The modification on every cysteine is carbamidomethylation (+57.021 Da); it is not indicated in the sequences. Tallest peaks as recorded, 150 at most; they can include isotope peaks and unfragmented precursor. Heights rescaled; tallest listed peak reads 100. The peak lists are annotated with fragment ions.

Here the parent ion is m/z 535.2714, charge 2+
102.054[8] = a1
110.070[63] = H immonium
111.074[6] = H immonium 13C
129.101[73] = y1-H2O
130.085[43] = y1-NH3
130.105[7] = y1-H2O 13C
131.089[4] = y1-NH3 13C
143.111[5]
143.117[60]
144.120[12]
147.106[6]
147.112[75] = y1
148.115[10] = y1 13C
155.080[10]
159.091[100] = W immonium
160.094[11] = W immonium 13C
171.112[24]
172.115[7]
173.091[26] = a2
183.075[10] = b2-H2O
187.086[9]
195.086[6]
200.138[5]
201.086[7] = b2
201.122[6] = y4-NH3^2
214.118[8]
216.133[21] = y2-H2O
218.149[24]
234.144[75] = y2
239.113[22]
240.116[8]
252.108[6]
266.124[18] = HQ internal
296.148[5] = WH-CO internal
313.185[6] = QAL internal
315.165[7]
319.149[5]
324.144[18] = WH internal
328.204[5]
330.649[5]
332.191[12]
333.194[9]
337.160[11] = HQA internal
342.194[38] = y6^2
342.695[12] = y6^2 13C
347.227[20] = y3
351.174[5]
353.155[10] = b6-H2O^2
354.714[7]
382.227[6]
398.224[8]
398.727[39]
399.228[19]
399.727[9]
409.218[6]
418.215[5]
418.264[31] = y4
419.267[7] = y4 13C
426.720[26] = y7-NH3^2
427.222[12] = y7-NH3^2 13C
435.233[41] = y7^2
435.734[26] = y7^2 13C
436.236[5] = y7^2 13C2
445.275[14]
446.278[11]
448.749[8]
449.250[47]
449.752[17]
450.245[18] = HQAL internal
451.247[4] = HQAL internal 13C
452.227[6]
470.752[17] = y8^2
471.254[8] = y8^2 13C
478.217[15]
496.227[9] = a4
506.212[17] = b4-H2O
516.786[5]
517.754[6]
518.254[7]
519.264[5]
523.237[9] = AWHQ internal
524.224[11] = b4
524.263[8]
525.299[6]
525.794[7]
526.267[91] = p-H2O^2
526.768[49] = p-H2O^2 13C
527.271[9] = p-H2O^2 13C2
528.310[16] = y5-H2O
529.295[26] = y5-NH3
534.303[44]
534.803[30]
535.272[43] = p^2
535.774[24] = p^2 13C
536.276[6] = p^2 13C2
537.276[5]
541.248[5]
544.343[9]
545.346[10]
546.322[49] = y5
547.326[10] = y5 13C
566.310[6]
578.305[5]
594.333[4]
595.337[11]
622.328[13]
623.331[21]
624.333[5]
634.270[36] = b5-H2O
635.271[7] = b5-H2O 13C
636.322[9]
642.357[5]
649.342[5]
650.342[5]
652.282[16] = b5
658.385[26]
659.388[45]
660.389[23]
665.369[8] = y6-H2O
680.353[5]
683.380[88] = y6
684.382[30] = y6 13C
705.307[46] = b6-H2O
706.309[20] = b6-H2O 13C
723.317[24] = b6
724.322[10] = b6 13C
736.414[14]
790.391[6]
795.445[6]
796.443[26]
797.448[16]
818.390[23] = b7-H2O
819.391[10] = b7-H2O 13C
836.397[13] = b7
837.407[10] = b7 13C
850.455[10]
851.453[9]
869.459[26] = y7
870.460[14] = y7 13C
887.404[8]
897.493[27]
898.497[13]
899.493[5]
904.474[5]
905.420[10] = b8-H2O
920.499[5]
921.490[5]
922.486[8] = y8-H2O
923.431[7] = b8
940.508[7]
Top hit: EAWHQALSK
Confidence in the match: 99%
Mods: none; Molecular formula: C48H72N14O14; Monoisotopic mass: 1068.5352 Da; Error: -6.5 ppm; Bond coverage: 8 of 8; Protein's organism: Flavobacterium johnsoniae; Neutral mass: 1068.528 Da
Probable second peptide in the scan: GITHNVLNAK [z=2] - b2 171.112, y2 218.149, y3 332.191, b4 409.218, y4 445.275, y5 544.343, b6 622.328, y6 658.385, y7 795.445

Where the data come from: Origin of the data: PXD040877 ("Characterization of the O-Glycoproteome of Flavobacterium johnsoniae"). The biological material was derived from Flavobacterium johnsoniae UW101. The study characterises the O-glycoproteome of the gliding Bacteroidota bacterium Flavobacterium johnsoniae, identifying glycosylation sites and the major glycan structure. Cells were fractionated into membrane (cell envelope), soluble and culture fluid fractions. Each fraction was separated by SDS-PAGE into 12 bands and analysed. Sample conditions: strain: UW101; material: soluble fraction; extract: SDS-PAGE gel bands, trypsin digest. Protein cleavage by trypsin. Instrument | Orbitrap Fusion Lumos.